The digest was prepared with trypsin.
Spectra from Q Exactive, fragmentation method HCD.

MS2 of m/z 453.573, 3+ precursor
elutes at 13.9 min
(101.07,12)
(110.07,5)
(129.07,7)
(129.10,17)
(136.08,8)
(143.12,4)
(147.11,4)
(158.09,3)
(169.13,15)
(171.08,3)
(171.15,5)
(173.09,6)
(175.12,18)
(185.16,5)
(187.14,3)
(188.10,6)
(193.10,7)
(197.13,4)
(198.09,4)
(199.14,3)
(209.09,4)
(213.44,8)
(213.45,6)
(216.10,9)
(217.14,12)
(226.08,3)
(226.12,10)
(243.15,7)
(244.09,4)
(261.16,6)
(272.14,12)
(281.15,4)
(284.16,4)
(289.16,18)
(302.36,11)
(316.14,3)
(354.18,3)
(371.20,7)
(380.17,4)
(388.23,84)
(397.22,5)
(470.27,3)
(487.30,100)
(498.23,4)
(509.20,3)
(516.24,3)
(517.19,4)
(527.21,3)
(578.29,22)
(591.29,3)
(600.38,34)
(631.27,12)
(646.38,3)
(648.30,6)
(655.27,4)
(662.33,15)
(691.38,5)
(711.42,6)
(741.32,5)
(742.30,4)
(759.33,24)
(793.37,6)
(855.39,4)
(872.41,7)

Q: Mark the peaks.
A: 175.12: y1 +R; 289.16: y2 +N; 388.23: y3 +V; 487.30: y4 +V; 600.38: y5 +L; 243.15: b2 +NK; 516.24: b5 +DGT; 631.27: b6 +D; 316.14: b6^2; 759.33: b7 +Q; 380.17: b7^2; 872.41: b8 +L; 158.09: y1-NH3; 272.14: y2-NH3; 371.20: y3-NH3; 470.27: y4-NH3; 711.42: y6-NH3; 226.12: b2-NH3; 171.08: b3-NH3^2; 498.23: b5-H2O; 741.32: b7-H2O; 742.30: b7-NH3; 855.39: b8-NH3; 171.15: internal-VV-CO; 199.14: internal-VV; 216.10: internal-DQ-CO; 244.09: internal-DQ; 101.07: Imm-Q

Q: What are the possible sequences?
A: NKDGTDQLVVNR [95%]

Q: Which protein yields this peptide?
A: Efflux RND transporter periplasmic adaptor subunit (O6C86_09745, A0A2S6FAU6), residues 351 to 362 (not unique: other genes encoding it, 3).

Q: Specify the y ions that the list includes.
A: y1, y2, y3, y4 and y5.

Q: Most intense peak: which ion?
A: m/z 487.30: y4, the last 4 residues (VVNR), charge 1+.

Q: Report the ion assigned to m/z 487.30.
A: The peak at m/z 487.30 is assigned to y4, which represents the last 4 residues (VVNR), charge 1+.